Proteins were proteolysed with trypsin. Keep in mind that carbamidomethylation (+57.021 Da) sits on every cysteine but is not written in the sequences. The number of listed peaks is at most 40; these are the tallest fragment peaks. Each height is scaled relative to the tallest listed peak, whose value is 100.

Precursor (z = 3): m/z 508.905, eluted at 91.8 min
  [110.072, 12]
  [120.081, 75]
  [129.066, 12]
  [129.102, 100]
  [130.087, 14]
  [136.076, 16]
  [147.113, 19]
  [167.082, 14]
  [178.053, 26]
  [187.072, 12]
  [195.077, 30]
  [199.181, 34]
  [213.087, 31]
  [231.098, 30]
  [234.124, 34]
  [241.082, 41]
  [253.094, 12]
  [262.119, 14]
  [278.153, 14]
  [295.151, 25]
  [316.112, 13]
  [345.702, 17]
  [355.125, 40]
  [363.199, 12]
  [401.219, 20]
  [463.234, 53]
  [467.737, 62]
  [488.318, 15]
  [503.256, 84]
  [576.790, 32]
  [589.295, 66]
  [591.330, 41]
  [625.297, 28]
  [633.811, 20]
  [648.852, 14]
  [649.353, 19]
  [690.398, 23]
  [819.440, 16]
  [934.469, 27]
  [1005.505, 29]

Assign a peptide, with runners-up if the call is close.
EENFADEVKGQMK, very high, 99%

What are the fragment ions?
147.113 y1, 278.153 y2, 463.234 y4, 591.330 y5, 690.398 y6, 345.702 y6^2+, 819.440 y7, 934.469 y8, 467.737 y8^2+, 1005.505 y9, 503.256 y9^2+, 576.790 y10^2+, 633.811 y11^2+, 129.102 y1-18, 130.087 y1-17, 401.219 y7-18^2+, 625.297 y11-17^2+, 241.082 b2-18, 355.125 b3-18, 231.098 a2, 187.072 int. AD, 234.124 int. NF-28, 262.119 int. NF, 316.112 int. ADE, 120.081 immonium F

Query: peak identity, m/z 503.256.
Assignment for m/z 503.256: y9^2+, i.e. the last 9 residues (ADEVKGQMK), charge 2+.